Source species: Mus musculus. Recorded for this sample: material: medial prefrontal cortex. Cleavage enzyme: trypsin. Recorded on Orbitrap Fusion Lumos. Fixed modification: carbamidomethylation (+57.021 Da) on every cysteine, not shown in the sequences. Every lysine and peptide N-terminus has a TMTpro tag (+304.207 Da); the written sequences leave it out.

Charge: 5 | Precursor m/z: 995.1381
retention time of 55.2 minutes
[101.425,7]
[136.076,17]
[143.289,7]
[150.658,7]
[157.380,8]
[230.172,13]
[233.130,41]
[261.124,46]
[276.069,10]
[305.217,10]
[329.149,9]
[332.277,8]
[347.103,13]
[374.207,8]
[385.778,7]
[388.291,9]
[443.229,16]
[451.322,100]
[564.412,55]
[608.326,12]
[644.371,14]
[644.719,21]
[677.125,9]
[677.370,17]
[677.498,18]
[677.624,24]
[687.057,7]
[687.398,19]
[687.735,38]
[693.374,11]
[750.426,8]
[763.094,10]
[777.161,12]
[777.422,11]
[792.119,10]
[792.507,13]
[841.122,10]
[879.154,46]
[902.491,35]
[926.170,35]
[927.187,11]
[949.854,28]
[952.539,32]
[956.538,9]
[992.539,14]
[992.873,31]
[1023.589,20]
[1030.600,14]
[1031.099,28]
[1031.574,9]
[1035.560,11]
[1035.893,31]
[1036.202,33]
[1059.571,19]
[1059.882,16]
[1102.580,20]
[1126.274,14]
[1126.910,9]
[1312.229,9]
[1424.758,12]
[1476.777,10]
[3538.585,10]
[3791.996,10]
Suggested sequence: TSDSKEEIKEPESFNAAAQEAEAPYISIACDLIK
Match confidence: 0.90
Modified residues: only the fixed ones | Bond coverage: 16 of 33 | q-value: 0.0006 | Taxon: Mus musculus | Measured neutral mass: 4970.654 Da | Residues the ladder does not order: T1-D3, S4-E7, I8-K9, P11-A16, A21-P24, Y25-I28
Peak annotations:
| m/z | ion |
|---|---|
| 451.322 | y1 |
| 564.412 | y2 |
| 677.498 | y3 |
| 792.507 | y4 |
| 952.539 | y5 |
| 1023.589 | y6 |
| 750.426 | y10++ |
| 608.326 | b3 |
| 693.374 | b7++ |
| 644.371 | b9+++ |
| 1030.600 | b10++ |
| 687.398 | b10+++ |
| 902.491 | b16+++ |
| 926.170 | b17+++ |
| 949.854 | b18+++ |
| 992.539 | b19+++ |
| 1035.560 | b20+++ |
| 329.149 | int(AQE) |
| 347.103 | int(ACD) |
| 374.207 | int(PYI) |
| 136.076 | imm. Y |
| 305.217 | intact tag |
| 687.735 | b10+++ isotope |
| 992.873 | b19+++ isotope |
| 1031.099 | b10++ isotope |
| 1035.893 | b20+++ isotope |